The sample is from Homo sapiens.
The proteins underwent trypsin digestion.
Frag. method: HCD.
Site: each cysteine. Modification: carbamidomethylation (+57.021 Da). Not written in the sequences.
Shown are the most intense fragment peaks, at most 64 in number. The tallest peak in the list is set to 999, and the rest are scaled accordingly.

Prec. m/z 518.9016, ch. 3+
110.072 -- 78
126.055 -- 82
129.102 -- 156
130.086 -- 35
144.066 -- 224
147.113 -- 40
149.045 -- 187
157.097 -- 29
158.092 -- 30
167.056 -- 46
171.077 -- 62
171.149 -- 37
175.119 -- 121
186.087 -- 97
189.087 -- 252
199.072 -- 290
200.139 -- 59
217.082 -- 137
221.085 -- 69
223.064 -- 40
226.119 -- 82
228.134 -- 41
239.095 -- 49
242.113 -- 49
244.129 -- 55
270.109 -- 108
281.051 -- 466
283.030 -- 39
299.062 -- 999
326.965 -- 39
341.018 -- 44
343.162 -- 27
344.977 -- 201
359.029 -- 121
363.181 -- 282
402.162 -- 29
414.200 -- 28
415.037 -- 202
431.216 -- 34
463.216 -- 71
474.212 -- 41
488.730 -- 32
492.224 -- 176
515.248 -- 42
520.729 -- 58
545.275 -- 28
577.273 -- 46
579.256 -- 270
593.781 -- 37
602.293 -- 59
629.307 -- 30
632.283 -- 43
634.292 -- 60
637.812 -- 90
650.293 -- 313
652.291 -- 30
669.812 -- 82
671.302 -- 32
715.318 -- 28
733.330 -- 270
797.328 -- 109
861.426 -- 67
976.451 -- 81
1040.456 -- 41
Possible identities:
1) DTANLDKM[Oxidation]ASEGMR - 0.99
PTMs: oxidation on M8 | Formula: C60H103N19O25S2 | Calculated monoisotopic mass: 1553.6814 Da | Precursor error: +1.0 ppm | Matched intensity: 47% | Cleavages seen: 11 of 13 | Protein match: Arylsulfatase G (ARSG, Q96EG1) | Position in protein: 60-73 | Protein's organism: Homo sapiens | Measured neutral mass: 1553.683 Da | Stretches of unproven order: D1-T2, G12-M13
Peak annotations: {"650.293": "y6", "199.072": "b2-H2O", "363.181": "y3", "579.256": "y5", "733.330": "y7-CH4SO", "189.087": "a2", "492.224": "y4", "217.082": "b2", "175.119": "y1", "797.328": "y7", "270.109": "b3-H2O", "637.812": "y12-CH4SO++", "669.812": "y12++", "976.451": "b9", "463.216": "y8++", "861.426": "y8-CH4SO", "634.292": "y11++", "602.293": "y11-CH4SO++", "520.729": "y9++", "577.273": "y10++", "632.283": "y6-H2O", "515.248": "b5", "474.212": "y4-H2O", "1040.456": "y9", "431.216": "y8-CH4SO++", "488.730": "b9++", "158.092": "y1-NH3", "402.162": "b4", "545.275": "y10-CH4SO++", "414.200": "internal-ANLD", "343.162": "internal-NLD"}